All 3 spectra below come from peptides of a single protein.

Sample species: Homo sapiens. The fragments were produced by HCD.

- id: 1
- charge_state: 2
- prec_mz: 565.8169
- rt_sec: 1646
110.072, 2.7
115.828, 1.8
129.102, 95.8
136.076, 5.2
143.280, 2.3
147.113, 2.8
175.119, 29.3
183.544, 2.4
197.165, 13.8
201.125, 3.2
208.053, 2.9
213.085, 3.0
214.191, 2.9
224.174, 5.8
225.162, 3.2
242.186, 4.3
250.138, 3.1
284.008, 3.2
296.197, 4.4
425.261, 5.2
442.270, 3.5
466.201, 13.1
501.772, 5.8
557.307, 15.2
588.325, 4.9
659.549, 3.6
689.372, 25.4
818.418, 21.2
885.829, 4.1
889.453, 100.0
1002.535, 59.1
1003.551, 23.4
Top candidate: KLAETYLHR (0.99)
Fragment matches: immonium H 110.072, immonium Y 136.076, y1 175.119, a2 214.191, b2-H2O 224.174, b2-NH3 225.162, b2 242.186, b3-NH3 296.197, y3 425.261, b4 442.270, y8 2+ 501.772, parent-NH3 2+ 557.307, y4 588.325, y5 689.372, y6 818.418, y7 889.453, y8 1002.535

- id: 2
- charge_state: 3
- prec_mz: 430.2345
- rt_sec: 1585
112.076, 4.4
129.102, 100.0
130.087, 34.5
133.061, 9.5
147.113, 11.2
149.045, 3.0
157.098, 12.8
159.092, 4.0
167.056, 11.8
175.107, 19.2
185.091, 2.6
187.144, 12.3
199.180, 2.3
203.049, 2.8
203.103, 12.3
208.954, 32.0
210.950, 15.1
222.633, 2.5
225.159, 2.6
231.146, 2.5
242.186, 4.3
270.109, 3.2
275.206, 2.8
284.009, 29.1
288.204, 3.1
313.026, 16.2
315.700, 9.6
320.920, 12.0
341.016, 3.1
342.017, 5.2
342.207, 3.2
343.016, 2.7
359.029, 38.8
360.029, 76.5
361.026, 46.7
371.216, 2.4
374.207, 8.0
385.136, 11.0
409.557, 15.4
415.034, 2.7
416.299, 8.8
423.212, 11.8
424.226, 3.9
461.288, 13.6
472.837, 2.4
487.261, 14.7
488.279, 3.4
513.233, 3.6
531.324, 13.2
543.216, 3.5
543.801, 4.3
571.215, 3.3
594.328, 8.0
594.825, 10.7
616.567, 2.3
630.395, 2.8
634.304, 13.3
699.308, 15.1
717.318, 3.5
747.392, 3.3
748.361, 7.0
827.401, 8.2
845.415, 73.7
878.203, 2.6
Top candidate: TTIKPGDDWKK (0.99)
Fragment matches: y1-H2O 129.102, y1-NH3 130.087, y1 147.113, immonium W 159.092, a2 175.107, b2-H2O 185.091, b2 203.103, y3-NH3 2+ 222.633, y3 2+ 231.146, internal PGD 270.109, y2 275.206, internal PGDD 385.136, y7 2+ 423.212, parent-H2O 3+ 424.226, y3 461.288, y8 2+ 487.261, y9 2+ 543.801, internal PGDDW 571.215, y10 2+ 594.328, y10 2+ isotope 594.825, internal PGDDWK 699.308, y6 748.361, y7-H2O 827.401, y7 845.415

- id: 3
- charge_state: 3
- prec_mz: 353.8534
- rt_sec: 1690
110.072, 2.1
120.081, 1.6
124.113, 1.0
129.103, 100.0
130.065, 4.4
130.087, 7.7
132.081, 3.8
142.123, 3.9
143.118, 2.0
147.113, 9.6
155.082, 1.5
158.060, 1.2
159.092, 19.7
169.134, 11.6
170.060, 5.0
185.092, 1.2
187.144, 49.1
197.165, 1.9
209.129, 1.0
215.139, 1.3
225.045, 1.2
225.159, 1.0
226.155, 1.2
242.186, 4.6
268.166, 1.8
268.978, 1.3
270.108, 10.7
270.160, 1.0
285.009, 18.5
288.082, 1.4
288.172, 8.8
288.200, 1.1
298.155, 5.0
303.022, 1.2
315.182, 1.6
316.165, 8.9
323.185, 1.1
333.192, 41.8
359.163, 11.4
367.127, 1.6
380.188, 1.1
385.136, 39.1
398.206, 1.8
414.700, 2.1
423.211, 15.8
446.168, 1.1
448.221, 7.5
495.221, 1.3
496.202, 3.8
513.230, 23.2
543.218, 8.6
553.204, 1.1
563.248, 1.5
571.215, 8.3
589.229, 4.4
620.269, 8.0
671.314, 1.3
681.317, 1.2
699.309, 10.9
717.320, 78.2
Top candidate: TIKPGDDWK (0.99)
Fragment matches: y1-H2O 129.103, y1-NH3 130.087, y1 147.113, internal PG 155.082, immonium W 159.092, a2 187.144, b2 215.139, internal KP 226.155, internal IK 242.186, internal PGD 270.108, internal GDD 288.082, b6-NH3 2+ 298.155, y2-H2O 315.182, y2-NH3 316.165, y2 333.192, y6 2+ 359.163, internal PGDD 385.136, internal KPGD 398.206, y7-NH3 2+ 414.700, y7 2+ 423.211, y3 448.221, y4 563.248, internal PGDDW 571.215, y5 620.269, y6-H2O 699.309, y6 717.320

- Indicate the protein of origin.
  Probable ATP-dependent RNA helicase DDX6 (DDX6, P26196).

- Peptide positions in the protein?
  TTIKPGDDWKK (64-74), TIKPGDDWK (65-73), KLAETYLHR (413-421).

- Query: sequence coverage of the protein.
  Coverage = 20/483 residues = 4%.